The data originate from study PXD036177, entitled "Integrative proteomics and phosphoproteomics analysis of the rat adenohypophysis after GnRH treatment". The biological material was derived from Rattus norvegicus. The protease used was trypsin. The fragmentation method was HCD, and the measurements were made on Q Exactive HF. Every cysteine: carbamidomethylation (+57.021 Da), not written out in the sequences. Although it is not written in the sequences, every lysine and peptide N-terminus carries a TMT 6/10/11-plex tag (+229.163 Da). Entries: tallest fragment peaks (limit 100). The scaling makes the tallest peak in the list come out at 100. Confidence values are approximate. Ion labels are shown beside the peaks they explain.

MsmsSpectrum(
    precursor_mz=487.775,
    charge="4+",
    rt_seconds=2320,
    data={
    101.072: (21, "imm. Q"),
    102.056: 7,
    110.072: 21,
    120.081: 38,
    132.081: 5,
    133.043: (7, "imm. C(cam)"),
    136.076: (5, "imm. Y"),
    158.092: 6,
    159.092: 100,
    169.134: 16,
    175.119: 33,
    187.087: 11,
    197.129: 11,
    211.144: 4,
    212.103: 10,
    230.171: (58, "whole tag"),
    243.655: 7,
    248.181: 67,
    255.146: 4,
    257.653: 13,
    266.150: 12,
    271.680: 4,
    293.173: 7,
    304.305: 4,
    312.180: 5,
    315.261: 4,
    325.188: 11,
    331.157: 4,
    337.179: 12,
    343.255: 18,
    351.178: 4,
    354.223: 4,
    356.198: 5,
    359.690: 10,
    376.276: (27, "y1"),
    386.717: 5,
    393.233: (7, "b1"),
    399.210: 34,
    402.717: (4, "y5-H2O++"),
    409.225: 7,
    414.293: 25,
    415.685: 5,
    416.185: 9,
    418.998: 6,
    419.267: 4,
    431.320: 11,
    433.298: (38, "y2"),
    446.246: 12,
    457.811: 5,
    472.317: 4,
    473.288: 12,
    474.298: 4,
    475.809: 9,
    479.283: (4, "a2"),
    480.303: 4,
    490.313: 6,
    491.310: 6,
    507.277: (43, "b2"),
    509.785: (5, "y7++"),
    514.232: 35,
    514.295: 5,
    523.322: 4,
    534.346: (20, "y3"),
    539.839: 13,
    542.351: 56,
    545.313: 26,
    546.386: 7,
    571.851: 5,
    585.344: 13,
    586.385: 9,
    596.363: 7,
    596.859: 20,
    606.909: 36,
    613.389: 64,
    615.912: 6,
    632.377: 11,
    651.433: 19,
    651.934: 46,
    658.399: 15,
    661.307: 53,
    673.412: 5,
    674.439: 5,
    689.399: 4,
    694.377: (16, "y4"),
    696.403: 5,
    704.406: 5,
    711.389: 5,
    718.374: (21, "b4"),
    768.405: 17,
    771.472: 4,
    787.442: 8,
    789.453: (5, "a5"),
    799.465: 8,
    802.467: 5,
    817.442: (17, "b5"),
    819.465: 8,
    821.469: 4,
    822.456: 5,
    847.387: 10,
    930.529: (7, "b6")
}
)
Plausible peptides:
- YNPNVLPVQCTGK (confidence 0.90)
Formula: C81[13C]8H144N20[15N]2O24S
Calculated monoisotopic mass: 1947.0654 Da
Intensity explained: 21%
Cleavages seen: 9 of 12
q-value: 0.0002
Measured neutral mass: 1947.071 Da
Residues the ladder does not order: P3-N4, P7-Q9